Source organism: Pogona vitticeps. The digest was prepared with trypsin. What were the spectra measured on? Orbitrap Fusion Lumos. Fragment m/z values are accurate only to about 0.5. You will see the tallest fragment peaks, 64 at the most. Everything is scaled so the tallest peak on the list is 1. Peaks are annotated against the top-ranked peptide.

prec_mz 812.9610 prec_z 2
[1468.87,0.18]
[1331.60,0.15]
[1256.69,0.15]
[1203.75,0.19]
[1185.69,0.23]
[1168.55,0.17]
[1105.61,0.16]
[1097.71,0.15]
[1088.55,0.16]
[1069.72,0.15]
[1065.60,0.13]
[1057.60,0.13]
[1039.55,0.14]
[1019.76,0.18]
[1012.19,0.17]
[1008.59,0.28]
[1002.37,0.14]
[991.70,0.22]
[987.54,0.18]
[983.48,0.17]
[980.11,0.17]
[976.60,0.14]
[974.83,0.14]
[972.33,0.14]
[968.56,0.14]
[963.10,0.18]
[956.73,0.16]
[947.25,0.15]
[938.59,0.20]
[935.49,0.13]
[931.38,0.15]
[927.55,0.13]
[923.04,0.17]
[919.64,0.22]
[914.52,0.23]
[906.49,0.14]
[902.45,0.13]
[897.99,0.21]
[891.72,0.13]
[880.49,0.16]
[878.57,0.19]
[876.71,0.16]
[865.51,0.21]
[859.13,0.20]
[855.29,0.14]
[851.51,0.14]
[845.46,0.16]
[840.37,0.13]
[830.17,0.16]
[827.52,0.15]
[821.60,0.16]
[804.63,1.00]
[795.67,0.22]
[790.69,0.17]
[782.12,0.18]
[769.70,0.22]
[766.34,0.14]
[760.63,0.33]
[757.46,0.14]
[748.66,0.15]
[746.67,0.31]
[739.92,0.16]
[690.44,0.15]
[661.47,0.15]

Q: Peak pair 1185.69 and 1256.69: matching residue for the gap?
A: They sit 71.00 apart, and that matches alanine (A) (residue mass 71.04).

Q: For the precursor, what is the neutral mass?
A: Neutral mass: 1623.907 Da; formula: (m/z − 1.00728) × 2.

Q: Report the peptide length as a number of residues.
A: It contains 16 residues.

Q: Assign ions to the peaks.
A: 1088.55 is y11, 1185.69 is y12, 1256.69 is y13, 1468.87 is y15, 748.66 is b8, 1105.61 is b11, 760.63 is b15^2+, 991.70 is b10 or y10

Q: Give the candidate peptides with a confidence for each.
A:
* RIVAPPGGRSNITSLS, 99%